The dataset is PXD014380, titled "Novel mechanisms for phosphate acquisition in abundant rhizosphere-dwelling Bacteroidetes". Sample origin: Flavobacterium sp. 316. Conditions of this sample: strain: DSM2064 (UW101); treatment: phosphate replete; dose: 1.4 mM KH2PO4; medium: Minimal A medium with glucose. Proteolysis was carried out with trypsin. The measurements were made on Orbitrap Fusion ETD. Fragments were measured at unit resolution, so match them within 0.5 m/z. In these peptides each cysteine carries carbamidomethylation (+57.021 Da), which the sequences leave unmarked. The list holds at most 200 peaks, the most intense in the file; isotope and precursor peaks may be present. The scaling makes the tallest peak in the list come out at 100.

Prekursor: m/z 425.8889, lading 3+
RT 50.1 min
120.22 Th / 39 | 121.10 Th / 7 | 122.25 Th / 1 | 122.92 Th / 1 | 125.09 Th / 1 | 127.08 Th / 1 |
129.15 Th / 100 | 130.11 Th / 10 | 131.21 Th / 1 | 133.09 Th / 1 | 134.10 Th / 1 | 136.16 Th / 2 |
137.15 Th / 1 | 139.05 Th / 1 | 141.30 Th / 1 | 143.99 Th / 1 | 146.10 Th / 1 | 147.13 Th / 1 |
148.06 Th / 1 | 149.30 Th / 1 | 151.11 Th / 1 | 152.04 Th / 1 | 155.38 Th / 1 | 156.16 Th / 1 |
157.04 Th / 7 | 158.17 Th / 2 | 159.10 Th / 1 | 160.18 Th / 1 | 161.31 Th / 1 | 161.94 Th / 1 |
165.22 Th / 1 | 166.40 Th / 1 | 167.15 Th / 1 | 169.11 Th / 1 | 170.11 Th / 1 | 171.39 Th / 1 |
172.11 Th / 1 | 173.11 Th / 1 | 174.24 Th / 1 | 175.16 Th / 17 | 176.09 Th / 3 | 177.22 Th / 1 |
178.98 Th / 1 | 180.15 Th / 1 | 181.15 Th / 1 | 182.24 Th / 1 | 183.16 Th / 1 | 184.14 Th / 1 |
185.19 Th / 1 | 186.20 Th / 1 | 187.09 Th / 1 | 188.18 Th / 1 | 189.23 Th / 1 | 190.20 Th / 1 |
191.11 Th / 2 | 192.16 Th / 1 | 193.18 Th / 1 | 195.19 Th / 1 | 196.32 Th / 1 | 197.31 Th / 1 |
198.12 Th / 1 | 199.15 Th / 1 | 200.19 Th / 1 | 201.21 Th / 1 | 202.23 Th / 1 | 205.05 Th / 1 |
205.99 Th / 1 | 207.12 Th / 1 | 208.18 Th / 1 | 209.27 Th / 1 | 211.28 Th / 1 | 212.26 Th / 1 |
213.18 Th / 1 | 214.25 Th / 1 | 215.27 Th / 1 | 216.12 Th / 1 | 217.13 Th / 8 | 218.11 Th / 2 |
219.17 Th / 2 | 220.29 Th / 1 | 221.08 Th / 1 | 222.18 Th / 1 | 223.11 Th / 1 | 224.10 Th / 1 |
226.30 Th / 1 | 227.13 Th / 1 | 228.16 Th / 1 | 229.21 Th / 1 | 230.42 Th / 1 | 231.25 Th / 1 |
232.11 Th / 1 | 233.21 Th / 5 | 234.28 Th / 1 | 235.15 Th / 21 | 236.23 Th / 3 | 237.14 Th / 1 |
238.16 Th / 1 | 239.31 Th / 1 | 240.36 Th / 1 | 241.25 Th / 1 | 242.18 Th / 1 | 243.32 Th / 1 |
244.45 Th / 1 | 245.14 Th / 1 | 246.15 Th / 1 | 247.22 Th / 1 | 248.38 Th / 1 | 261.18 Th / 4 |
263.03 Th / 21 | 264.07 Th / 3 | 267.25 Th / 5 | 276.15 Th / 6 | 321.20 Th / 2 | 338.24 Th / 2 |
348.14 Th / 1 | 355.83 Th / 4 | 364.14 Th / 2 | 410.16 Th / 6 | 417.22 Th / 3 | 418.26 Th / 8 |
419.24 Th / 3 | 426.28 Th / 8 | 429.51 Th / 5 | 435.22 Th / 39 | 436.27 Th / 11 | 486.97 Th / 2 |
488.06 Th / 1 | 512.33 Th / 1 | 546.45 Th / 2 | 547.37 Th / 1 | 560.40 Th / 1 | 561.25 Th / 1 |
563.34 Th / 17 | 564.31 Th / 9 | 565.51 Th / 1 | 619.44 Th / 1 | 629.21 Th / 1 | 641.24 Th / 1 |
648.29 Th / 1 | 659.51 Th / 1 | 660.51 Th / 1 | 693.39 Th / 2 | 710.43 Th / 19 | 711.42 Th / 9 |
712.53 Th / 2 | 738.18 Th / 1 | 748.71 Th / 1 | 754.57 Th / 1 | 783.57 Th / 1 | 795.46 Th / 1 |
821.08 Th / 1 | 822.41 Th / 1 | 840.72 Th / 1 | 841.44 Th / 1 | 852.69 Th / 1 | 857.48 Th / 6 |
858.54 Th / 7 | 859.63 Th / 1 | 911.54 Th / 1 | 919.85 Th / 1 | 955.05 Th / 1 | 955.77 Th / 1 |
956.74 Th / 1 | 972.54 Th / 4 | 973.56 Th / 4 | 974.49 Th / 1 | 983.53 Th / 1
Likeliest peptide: GVFDFFKPYR
Match probability: 99%
Could also be: none
PTMs: none
Chemical formula: C64H86N14O14
Theoretical neutral mass: 1274.6448 Da
Explained intensity: 59%
Cleavages seen: 7 of 9
Annotated peaks: {"175.16": "y1 +R", "338.24": "y2 +Y", "435.22": "y3 +P", "563.34": "y4 +K", "710.43": "y5 +F", "355.83": "y5 2+", "857.48": "y6 +F", "429.51": "y6 2+", "972.54": "y7 +D", "486.97": "y7 2+", "417.22": "y3-H2O", "418.26": "y3-NH3", "129.15": "a2", "276.15": "a3", "120.22": "Imm-F", "136.16": "Imm-Y", "436.27": "y3 isotope", "711.42": "y5 isotope"}